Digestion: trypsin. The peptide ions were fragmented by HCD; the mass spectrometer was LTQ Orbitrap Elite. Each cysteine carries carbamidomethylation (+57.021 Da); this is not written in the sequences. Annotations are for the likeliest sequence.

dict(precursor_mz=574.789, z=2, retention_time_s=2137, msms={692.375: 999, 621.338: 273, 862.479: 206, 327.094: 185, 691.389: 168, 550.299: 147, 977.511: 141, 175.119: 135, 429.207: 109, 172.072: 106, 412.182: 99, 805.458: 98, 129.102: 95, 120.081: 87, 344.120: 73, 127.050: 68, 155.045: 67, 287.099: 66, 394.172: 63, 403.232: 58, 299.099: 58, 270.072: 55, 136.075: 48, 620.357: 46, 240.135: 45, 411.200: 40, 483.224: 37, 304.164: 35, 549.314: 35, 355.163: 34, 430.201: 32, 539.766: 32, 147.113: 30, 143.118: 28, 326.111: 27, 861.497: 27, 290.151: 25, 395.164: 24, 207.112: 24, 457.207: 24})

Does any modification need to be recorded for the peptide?
Yes, it bears deamidation on Q10.

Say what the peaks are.
175.119 = y1; 304.164 = y2; 403.232 = y3; 550.299 = y4; 621.338 = y5; 692.375 = y6; 805.458 = y7; 862.479 = y8; 977.511 = y9; 172.072 = b2; 287.099 = b3; 344.120 = b4; 457.207 = b5; 155.045 = b2-NH3; 270.072 = b3-NH3; 326.111 = b4-H2O; 327.094 = b4-NH3; 429.207 = a5; 290.151 = int. AAF; 120.081 = imm F

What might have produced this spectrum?
GNDGIAAFVQ[Deamidated]R (0.99)